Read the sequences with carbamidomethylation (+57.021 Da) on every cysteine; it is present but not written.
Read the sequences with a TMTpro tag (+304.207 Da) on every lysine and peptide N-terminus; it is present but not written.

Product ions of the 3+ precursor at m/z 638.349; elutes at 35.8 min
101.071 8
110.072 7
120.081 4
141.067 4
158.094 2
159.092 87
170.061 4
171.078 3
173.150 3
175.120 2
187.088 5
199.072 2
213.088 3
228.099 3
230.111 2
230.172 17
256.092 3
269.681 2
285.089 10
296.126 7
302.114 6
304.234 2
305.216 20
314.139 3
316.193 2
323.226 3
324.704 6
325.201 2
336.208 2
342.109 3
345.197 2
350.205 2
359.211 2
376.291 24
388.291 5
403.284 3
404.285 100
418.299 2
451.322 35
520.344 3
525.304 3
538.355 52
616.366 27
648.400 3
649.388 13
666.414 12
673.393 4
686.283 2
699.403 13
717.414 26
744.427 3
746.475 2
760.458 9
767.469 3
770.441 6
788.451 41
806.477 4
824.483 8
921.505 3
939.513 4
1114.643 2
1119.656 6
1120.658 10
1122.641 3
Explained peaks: {"imm. Q": 101.07, "imm. W": 159.09, "int(PD)": 213.09, "y2^2": 269.68, "int(WD)": 302.11, "whole tag": 305.22, "y3-H2O^2": 324.70, "a1": 376.29, "b1": 404.29, "y1": 451.32, "y2-H2O": 520.34, "y2": 538.36, "b3": 616.37, "y3-H2O": 648.40, "y3-NH3": 649.39, "y3": 666.41, "int(PDTAWD)": 686.28, "b4-H2O": 699.40, "b4": 717.41, "a5": 760.46, "y4": 767.47, "b5-H2O": 770.44, "b5": 788.45, "y5-H2O": 806.48, "y5": 824.48, "y6-H2O": 921.51, "y6": 939.51}
Suggested sequence: VPDTAWDGTQSK - near certain
PTMs: only the fixed ones | Intensity explained: 78% | Cleavages seen: 10 of 11 | Organism: Mus musculus | Observed mass: 1912.025 Da | Order not shown by the fragments: P2-D3

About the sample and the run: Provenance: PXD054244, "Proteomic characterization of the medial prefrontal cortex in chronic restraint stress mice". In terms of species, the sample is from Mus musculus. The sample: material: medial prefrontal cortex. Cleaved with trypsin. Spectrometer: Orbitrap Fusion Lumos.